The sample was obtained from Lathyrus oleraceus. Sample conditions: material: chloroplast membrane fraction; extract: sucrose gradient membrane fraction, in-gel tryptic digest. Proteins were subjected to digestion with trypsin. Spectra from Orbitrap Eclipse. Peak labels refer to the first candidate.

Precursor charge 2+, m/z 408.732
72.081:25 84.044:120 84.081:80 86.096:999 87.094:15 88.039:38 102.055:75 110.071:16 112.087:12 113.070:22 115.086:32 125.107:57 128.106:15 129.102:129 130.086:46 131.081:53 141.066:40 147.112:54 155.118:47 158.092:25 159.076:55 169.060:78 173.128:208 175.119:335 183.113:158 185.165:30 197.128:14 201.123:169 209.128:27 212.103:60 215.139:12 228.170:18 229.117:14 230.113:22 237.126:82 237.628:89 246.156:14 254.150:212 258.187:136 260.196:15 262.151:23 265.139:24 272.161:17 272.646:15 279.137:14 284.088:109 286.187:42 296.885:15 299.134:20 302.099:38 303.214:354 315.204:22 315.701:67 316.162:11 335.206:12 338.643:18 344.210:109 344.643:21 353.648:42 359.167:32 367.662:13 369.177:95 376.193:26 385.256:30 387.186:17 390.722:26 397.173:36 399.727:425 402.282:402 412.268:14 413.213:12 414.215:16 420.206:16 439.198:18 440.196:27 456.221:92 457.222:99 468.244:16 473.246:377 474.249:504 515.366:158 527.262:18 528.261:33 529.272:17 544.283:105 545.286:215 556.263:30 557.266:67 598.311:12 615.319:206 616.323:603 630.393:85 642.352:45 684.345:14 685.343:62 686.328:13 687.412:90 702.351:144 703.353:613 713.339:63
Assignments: {"y_1": 175.119, "y_2": 303.214, "y_3": 402.282, "y_4": 515.366, "y_4(2+)": 258.187, "y_5": 630.393, "y_5(2+)": 315.701, "y_6": 687.412, "y_6(2+)": 344.210, "b_3": 302.099, "b_6": 642.352, "y_1-NH3": 158.092, "y_2-NH3": 286.187, "y_3-NH3": 385.256, "y_6-H2O(2+)": 335.206, "b_2-H2O": 169.060, "b_3-H2O": 284.088, "b_4-H2O": 397.173, "a_1": 102.055, "a_2": 159.076, "precursor-H2O(2+)": 399.727, "immonium V": 72.081, "immonium E-H2O": 84.044, "immonium K-NH3": 84.081, "immonium L/I": 86.096, "immonium D": 88.039, "immonium R-NH3": 112.087}
Top candidate: EGDLVKR
How sure: high
Modifications: none | Calculated monoisotopic mass: 815.4501 Da | Explained intensity: 42% | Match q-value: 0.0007 | Observed mass: 815.449 Da
Likely interfering peptide: LSAAPNSR (2+, m/z 408.22): b_2 201.123, y_2 262.151, b_3 272.161, y_3 376.193, y_4 473.246, y_5 544.283, y_6 615.319, y_7 702.351